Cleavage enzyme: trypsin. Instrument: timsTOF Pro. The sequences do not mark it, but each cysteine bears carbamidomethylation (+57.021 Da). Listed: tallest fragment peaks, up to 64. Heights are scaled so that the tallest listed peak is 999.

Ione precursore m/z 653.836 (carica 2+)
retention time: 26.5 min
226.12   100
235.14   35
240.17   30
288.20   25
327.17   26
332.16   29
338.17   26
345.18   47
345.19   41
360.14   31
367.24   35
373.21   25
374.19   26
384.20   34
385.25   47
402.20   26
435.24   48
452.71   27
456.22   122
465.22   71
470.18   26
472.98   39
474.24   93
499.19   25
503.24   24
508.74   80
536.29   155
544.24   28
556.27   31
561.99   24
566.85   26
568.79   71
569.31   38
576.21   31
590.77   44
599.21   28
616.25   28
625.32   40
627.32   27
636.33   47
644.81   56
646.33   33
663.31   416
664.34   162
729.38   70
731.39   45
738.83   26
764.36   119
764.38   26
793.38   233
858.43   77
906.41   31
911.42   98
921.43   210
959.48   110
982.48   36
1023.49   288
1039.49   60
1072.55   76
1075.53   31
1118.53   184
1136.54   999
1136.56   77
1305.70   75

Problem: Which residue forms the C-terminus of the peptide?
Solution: R = arginine.

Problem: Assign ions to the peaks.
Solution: 1023.49 y8; 793.38 y6; 1118.53 y9-H2O; 664.34 y5; 536.29 y4; 959.48 y8-CH4SO; 858.43 y7-CH4SO; 1136.56 y9; 568.79 y9++; 729.38 y6-CH4SO; 435.24 y3; 385.25 b4; 625.32 b6-H2O; 646.33 y5-H2O; 360.14 internal TEE; 452.71 y7-H2O++; 503.24 y8-H2O++

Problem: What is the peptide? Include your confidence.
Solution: AVLTEEQTM[+15.9949]LR (0.99)

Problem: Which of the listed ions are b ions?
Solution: b4.

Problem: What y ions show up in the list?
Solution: y3, y4, y5, y6, y8 and y9.

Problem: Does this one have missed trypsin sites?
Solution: None were missed.